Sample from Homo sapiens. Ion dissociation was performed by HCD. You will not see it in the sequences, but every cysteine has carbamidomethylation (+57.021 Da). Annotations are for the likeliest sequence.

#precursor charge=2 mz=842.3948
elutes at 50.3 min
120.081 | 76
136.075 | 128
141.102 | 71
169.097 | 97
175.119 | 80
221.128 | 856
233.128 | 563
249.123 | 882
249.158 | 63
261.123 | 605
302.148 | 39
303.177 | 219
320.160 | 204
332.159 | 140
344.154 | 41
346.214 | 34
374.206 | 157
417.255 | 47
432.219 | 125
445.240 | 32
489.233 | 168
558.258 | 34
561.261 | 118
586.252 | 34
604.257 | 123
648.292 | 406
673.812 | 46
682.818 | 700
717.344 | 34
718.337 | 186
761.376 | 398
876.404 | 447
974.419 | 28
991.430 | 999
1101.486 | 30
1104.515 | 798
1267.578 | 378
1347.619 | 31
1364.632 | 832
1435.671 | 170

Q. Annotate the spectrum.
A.
y1 +R: 175.119
y2 +Q: 303.177
y3 +E: 432.219
y4 +E: 561.261
y5 +S: 648.292
y6 +L: 761.376
y7 +D: 876.404
y8 +D: 991.430
y9 +I: 1104.515
y10 +Y: 1267.578
y11 +P: 1364.632
y11 2+: 682.818
y12 +A: 1435.671
y12 2+: 718.337
b2 +TF: 249.123
b3 +A: 320.160
y11-H2O 2+: 673.812
b3-H2O: 302.148
a2: 221.128
int(AP-CO): 141.102
int(AP): 169.097
int(PY-CO): 233.128
int(PY): 261.123
int(APY): 332.159
int(PYI): 374.206
int(APYI): 445.240
int(PYID): 489.233
int(PYIDD): 604.257
int(PYIDDL): 717.344
imm. F: 120.081
imm. Y: 136.075

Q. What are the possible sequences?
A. TFAPYIDDLSEEQR, 0.99

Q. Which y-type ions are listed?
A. y1, y2, y3, y4, y5, y6, y7, y8, y9, y10, y11 and y12.